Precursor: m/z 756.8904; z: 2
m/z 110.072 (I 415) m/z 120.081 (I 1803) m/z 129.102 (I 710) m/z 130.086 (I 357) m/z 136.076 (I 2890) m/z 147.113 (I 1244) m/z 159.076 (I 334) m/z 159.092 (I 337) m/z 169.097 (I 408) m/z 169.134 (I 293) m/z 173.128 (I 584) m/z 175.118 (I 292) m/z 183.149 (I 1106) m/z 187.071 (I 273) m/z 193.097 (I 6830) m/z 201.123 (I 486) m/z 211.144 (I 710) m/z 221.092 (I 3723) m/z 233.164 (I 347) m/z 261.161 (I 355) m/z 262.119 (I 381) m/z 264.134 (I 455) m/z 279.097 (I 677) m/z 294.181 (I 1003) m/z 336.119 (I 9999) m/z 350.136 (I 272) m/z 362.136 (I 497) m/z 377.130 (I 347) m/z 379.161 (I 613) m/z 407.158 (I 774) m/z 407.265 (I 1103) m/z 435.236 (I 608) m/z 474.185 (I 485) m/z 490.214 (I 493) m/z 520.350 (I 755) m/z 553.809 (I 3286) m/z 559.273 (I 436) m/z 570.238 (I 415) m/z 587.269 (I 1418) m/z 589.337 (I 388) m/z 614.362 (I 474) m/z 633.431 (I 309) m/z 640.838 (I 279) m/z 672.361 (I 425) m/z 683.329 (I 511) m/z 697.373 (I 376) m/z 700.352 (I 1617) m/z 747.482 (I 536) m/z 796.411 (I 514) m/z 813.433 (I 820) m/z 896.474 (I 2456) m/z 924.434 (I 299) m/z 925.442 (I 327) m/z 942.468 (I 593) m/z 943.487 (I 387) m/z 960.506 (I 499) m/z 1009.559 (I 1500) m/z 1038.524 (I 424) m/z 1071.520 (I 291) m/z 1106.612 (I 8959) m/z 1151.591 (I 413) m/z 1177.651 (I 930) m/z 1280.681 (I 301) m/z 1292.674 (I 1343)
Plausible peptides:
#1 GYDAPLC(mmts)NLILFK: 90%
Chemical formula: C70H109N15O18S2
Calculated monoisotopic mass: 1511.7516 Da
Matched intensity: 83%
Cleavages seen: 11 of 12
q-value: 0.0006
Taxon: Rattus norvegicus
Order taken from the database: G1-Y2
Labelled peaks: 147.113 y1 | 294.181 y2 | 407.265 y3 | 520.350 y4 | 633.431 y5 | 747.482 y6 | 896.474 y7 | 1009.559 y8 | 1106.612 y9 | 553.809 y9(2+) | 1177.651 y10 | 1292.674 y11 | 221.092 b2 | 336.119 b3 | 407.158 b4 | 129.102 y1-H2O | 130.086 y1-NH3 | 193.097 a2 | 379.161 a4 | 159.076 DA-CO internal | 169.097 AP internal | 183.149 PL-CO internal | 187.071 DA internal | 211.144 PL internal | 233.164 LF-CO internal | 261.161 LF internal | 279.097 YD internal | 350.136 YDA internal | 377.130 LC(mmts)N internal | 474.185 PLC(mmts)N internal | 490.214 LC(mmts)NL internal | 587.269 PLC(mmts)NL internal | 700.352 PLC(mmts)NLI internal | 120.081 imm. F | 136.076 imm. Y

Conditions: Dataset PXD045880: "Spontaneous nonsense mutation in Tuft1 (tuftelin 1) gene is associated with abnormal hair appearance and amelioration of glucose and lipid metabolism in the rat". The specimen is from Rattus norvegicus. Proteins were cut into peptides with trypsin. The mass spectrometer used was Orbitrap Exploris 480, with HCD as the fragmentation method.